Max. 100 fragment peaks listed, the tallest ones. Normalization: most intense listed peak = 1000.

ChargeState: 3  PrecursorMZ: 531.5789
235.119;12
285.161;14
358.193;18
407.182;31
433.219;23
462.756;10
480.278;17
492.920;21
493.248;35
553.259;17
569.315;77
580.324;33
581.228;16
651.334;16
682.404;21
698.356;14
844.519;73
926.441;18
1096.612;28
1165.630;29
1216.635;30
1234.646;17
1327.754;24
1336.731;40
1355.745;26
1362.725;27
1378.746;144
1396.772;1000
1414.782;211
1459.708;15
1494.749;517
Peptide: S[+79.9663]R[+6.0201]S[+79.9663]HDR[+6.0201]LPYQR[+6.0201]
Certainty: 90%
Modified residues: phosphorylation on S1, a heavy SILAC label on R2, phosphorylation on S3, a heavy SILAC label on R6 and a heavy SILAC label on R11; Elemental formula: C41[13C]18H97N23O24P2; Calculated monoisotopic mass: 1591.7156 Da; Precursor mass error: -0.5 ppm; Share of listed intensity explained: 13%; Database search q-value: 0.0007; Protein: Dual specificity protein kinase CLK3 (CLK3, P49761); Protein positions: 49-59; Precursor neutral mass: 1591.715 Da; Order taken from the database: S1-S3, P8-R11
Annotated peaks:
m/z 285.161: y4 2+
m/z 407.182: b6-H3PO4 2+
m/z 480.278: y7 2+
m/z 569.315: y4
m/z 682.404: y5
m/z 844.519: y6
m/z 926.441: b7-H3PO4
m/z 1096.612: y8
m/z 1165.630: y9-H3PO4
m/z 1327.754: y10-H3PO4

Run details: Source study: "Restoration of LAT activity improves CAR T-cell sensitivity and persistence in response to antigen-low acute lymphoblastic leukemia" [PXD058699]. The sample was sourced from Homo sapiens. Protein cleavage by trypsin. Recorded on Q Exactive HF-X. Note that fragments of known charge are reported as if singly charged.